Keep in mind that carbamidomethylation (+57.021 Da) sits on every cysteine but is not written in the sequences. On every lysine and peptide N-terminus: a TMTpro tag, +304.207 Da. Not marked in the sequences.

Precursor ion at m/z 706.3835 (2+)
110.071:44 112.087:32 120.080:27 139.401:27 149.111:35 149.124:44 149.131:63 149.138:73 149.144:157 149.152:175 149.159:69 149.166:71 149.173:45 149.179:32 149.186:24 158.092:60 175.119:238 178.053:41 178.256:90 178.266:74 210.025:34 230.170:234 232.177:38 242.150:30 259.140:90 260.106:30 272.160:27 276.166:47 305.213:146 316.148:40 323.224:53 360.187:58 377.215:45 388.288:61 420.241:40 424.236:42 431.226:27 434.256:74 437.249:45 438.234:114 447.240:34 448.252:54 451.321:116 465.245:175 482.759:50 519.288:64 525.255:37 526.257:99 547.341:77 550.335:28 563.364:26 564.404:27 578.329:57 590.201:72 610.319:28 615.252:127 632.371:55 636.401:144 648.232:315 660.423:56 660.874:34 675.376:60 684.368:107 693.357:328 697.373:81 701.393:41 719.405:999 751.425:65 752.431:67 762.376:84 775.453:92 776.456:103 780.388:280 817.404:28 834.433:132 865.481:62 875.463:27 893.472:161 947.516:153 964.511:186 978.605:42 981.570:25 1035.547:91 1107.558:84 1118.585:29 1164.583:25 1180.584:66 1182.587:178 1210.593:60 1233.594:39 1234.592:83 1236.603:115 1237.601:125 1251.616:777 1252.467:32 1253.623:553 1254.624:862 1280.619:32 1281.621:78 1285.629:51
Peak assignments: 175.12 y1, 276.17 y2, 377.22 y3, 448.25 y4, 519.29 y5, 632.37 y6, 719.41 y7, 834.43 y8, 947.52 y9, 465.25 b1, 578.33 b2, 693.36 b3, 780.39 b4, 893.47 b5, 964.51 b6, 1035.55 b7, 158.09 y1-NH3, 259.14 y2-NH3, 360.19 y3-NH3, 431.23 y4-NH3, 701.39 y7-H2O, 817.40 y8-NH3, 762.38 b4-H2O, 875.46 b5-H2O, 1118.59 b8-H2O, 437.25 a1, 550.34 a2, 865.48 a5, 697.37 precursor-H2O(2+), 272.16 int. SIA, 316.15 int. LDS, 112.09 immonium R-NH3, 305.21 whole tag
Peptide call: CLDSIAATTR (99%)
Chemical formula: C52[13C]7H103N15[15N]2O20S
Theoretical neutral mass: 1410.7462 Da
Precursor mass error: +4.5 ppm
Backbone bonds with an ion: 9 of 9
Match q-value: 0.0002
From protein: Methyltransferase-like 26 (Mettl26, Q9DCS2)
Residues: 63-72
Protein's organism: Mus musculus
Order not fixed by the main ion series: none

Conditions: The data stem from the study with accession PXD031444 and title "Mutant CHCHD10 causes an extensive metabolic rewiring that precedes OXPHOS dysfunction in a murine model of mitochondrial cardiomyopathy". The biological source of the sample is Mus musculus. Experimental condition: material: heart. Proteins were digested with trypsin. Acquired on Orbitrap Fusion Lumos with HCD.